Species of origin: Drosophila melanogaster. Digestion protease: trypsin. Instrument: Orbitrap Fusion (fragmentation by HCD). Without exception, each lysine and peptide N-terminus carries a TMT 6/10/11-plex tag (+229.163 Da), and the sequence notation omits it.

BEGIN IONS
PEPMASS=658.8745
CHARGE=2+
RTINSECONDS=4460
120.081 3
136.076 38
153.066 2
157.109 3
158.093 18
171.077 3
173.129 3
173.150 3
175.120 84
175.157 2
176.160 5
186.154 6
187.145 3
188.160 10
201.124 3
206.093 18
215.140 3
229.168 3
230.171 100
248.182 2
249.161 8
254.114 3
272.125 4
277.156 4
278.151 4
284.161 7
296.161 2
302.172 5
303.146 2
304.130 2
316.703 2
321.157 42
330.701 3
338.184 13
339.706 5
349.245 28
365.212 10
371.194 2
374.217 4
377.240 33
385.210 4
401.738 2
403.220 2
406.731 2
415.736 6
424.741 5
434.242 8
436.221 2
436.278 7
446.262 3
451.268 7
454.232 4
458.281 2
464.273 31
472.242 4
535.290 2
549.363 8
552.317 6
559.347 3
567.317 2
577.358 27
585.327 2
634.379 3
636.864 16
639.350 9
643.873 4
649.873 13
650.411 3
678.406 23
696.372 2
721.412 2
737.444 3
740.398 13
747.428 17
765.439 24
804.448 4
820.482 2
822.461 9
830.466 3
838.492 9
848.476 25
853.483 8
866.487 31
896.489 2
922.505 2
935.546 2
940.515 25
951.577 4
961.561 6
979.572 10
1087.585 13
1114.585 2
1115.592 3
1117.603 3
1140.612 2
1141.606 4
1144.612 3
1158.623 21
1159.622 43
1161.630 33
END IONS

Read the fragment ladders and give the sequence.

The 2+ precursor at m/z 658.8745 corresponds to a neutral mass of 1315.734 Da.

From a start of water plus a proton (19.018), the y ions read from the C-terminal end:
y1 175.120: +156.102 = R
y2 338.184: +163.064 = Y
y3 451.268: +113.084 = L/I
y4 552.317: +101.049 = T
y5 639.350: +87.033 = S
y6 740.398: +101.048 = T
y7 853.483: +113.085 = L/I
y8 940.515: +87.032 = S
The gap from the last y ion to the whole peptide (MH+) is 376.23, which corresponds to F with the terminal +229.16

b series (read from the N-terminus; start 1.007, a proton):
b1 377.240: +376.233 = F with the terminal +229.16
b2 464.273: +87.033 = S
b3 577.358: +113.085 = L/I
b4 678.406: +101.048 = T
b5 765.439: +87.033 = S
b6 866.487: +101.048 = T
b7 979.572: +113.085 = L/I
(MH+ - H2O) less the final b ion: 319.16 = perhaps R + Y (order unknown)

FSLTSTLYR, calculated mass 1315.734 Da, is the peptide that was matched. The ladders do not distinguish L from I.

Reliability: 99%
Annotation: {"imm F": 120.081, "imm Y": 136.076, "y1-H2O": 157.109, "y1-NH3": 158.093, "SL-CO internal": 173.129, "y1": 175.120, "LT-CO internal": 187.145, "SL internal": 201.124, "LT internal": 215.140, "intact tag": 230.171, "LY-CO internal": 249.161, "LY internal": 277.156, "SLT-H2O internal": 284.161, "SLT internal": 302.172, "y2-NH3": 321.157, "y2": 338.184, "a1": 349.245, "b1": 377.240, "LTST internal": 403.220, "y3-NH3": 434.242, "a2": 436.278, "b2-H2O": 446.262, "y3": 451.268, "b2": 464.273, "y4-NH3": 535.290, "a3": 549.363, "y4": 552.317, "b3-H2O": 559.347, "b3": 577.358, "y5": 639.350, "prec-H2O(2+)": 649.873, "a4": 650.411, "b4": 678.406, "a5": 737.444, "y6": 740.398, "b5-H2O": 747.428, "b5": 765.439, "a6": 838.492, "b6-H2O": 848.476, "y7": 853.483, "b6": 866.487, "y8-H2O": 922.505, "y8": 940.515, "a7": 951.577, "b7-H2O": 961.561, "b7": 979.572}